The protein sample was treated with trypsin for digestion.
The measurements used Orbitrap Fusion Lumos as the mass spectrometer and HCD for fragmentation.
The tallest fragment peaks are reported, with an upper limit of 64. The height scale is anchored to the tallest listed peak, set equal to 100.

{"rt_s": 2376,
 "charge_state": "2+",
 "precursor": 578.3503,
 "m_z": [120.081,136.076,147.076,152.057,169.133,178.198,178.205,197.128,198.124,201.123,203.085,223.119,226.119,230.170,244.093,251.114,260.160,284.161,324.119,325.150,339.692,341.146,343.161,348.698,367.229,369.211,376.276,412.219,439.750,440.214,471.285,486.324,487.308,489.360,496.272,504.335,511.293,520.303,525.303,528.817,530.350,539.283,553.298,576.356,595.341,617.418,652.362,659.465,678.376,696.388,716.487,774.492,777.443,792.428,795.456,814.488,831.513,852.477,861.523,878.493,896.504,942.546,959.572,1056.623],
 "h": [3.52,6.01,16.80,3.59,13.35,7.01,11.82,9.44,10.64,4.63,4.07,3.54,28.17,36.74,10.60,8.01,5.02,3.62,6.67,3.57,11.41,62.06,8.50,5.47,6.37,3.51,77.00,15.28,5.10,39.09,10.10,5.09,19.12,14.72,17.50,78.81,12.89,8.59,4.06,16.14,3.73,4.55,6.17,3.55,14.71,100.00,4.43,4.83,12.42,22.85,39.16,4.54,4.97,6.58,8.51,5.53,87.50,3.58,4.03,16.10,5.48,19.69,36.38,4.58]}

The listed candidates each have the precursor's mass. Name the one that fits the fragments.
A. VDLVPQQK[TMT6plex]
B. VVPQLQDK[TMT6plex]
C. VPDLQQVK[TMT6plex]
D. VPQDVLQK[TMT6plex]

Select D (VPQDVLQK[TMT6plex]).

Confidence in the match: near certain, 99%
Labelled peaks:
a2	169.133
b2	197.128
int PQ-CO	198.124
int PQ	226.119
cleaved tag	230.170
int QD	244.093
int PQD	341.146
int QDV	343.161
y1	376.276
a4	412.219
b4	440.214
y6-H2O(2+)	471.285
y2-H2O	486.324
y2-NH3	487.308
y2	504.335
y7-NH3(2+)	520.303
y7(2+)	528.817
b5	539.283
int PQDVL	553.298
y3	617.418
b6	652.362
y4	716.487
y5-NH3	814.488
y5	831.513
y6-NH3	942.546
y6	959.572
y7	1056.623